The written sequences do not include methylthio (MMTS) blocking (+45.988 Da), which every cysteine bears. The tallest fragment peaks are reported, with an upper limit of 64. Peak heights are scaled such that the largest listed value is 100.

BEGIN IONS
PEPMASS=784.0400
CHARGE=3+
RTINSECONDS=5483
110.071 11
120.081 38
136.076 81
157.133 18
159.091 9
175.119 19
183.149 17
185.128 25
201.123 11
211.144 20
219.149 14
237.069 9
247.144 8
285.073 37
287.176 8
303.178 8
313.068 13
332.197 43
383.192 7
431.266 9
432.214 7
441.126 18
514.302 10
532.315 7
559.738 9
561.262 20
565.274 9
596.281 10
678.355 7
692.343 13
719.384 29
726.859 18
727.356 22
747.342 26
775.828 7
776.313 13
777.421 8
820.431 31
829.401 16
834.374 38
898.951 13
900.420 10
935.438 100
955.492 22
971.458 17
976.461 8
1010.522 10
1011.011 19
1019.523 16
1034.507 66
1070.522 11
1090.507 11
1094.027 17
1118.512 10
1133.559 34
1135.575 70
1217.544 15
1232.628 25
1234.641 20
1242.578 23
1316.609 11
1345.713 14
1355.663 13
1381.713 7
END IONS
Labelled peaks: 175.119 is y1 +R; 303.178 is y2 +Q; 561.262 is y4 +EE; 747.342 is y5 +W; 834.374 is y6 +S; 1133.559 is y9 +VVT; 1232.628 is y10 +V; 1345.713 is y11 +L; 898.951 is y15++; 955.492 is y16++ +L; 1019.523 is y17++ +Q; 1094.027 is y18++ +C; 313.068 is b2 +YC; 441.126 is b3 +Q; 559.738 is b9++; 1217.544 is b10 +V; 1316.609 is b11 +V; 1010.522 is y17-H2O++; 1011.011 is y17-NH3++; 285.073 is a2; 201.123 is internal VT; 110.071 is imm. H; 136.076 is imm. Y; 159.091 is imm. W
Call: YCQLENAHLVVVTSWEEQR
Conf.: 99%
Lower-ranked matches: n/a
Mods: only the fixed ones; Elemental formula: C102H156N28O32S2; Intensity explained: 39%; Observed mass: 2349.098 Da
Apparently also in the isolation window: LPIGDVATQYFADR/2 at m/z 783.40, with 211.144 is b2; 900.420 is y7; 971.458 is y8; 1070.522 is y9; 1242.578 is y11; 1355.663 is y12

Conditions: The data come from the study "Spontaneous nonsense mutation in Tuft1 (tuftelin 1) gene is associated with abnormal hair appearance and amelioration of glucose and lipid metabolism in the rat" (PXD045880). Source species: Rattus norvegicus. The sample: strain: BXH6 recombinant inbred; material: liver; genotype: wild type. The digesting enzyme was trypsin. Instrument: Orbitrap Exploris 480 (fragmentation by HCD).